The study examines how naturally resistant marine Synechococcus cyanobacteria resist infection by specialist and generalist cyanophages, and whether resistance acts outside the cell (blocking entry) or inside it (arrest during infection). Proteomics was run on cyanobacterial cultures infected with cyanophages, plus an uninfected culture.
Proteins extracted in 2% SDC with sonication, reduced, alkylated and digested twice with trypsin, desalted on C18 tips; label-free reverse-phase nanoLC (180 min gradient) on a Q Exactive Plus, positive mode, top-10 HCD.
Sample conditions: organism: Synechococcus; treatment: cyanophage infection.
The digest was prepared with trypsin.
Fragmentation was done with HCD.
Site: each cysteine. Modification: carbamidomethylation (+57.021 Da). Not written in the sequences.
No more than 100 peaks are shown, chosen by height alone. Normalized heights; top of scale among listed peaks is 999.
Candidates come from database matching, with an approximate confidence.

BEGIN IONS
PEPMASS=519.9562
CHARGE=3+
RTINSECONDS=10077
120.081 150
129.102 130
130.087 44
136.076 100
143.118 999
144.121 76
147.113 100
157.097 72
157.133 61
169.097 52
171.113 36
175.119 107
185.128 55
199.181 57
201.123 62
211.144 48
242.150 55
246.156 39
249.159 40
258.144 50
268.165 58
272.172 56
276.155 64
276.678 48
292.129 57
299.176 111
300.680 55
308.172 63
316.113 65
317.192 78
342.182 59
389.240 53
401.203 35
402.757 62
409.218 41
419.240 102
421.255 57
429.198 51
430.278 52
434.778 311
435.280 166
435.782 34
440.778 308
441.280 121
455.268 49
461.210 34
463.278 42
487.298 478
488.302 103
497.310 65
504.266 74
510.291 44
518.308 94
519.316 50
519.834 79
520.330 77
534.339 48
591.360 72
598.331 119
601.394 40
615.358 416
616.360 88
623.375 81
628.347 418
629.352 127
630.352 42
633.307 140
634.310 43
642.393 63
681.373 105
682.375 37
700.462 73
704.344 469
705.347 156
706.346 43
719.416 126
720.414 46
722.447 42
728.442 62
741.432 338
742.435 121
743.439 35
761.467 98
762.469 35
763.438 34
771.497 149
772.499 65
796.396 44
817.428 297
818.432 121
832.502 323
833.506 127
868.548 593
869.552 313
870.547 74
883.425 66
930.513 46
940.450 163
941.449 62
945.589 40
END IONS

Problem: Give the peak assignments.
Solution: 147.113 y1 +K | 276.155 y2 +E | 389.240 y3 +I | 504.266 y4 +D | 633.307 y5 +E | 704.344 y6 +A | 817.428 y7 +I | 409.218 y7^2 | 930.513 y8 +I | 497.310 b5 | 249.159 b5^2 | 628.347 b6 +M | 741.432 b7 +I | 463.278 b9^2 +IA | 129.102 y1-18 | 130.087 y1-17 | 258.144 y2-18 | 316.113 internal-AED | 342.182 internal-PLM | 429.198 internal-IAED | 455.268 internal-PLMI | 629.352 b6 13C | 630.352 b6 13C2 | 634.310 y5 13C | 705.347 y6 13C | 706.346 y6 13C2 | 742.435 b7 13C | 743.439 b7 13C2 | 818.432 y7 13C

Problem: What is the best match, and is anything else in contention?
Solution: TGKPLMIIAEDIEK (99%)

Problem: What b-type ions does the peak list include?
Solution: b5, b6, b7 and b9.